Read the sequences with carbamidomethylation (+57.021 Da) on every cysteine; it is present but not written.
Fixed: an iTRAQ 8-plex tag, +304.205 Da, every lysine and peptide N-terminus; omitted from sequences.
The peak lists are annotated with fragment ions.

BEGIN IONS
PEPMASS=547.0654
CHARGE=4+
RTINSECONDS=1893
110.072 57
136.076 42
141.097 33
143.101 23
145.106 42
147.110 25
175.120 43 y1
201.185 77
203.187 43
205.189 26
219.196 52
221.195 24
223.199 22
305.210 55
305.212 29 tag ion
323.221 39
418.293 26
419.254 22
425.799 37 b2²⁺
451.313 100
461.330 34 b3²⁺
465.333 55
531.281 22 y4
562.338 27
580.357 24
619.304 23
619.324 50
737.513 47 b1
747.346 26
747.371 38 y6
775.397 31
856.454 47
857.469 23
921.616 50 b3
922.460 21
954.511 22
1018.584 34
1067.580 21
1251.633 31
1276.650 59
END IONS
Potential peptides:
* KLALQEFSELNER: confident
Modified residues: only the fixed ones; Theoretical neutral mass: 2184.2364 Da; Precursor mass error: -1.8 ppm; Intensity explained: 20%; Backbone bonds with an ion: 6 of 12; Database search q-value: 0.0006; Neutral mass: 2184.232 Da; Order not fixed by the main ion series: L4-F7, S8-E9, L10-E12

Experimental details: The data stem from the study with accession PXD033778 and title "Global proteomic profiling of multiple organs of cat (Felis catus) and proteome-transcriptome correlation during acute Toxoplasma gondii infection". The sample derives from Felis catus. Recorded for this sample: time: 7 days post-infection. Cleaved with trypsin. Spectra were acquired on TripleTOF 5600.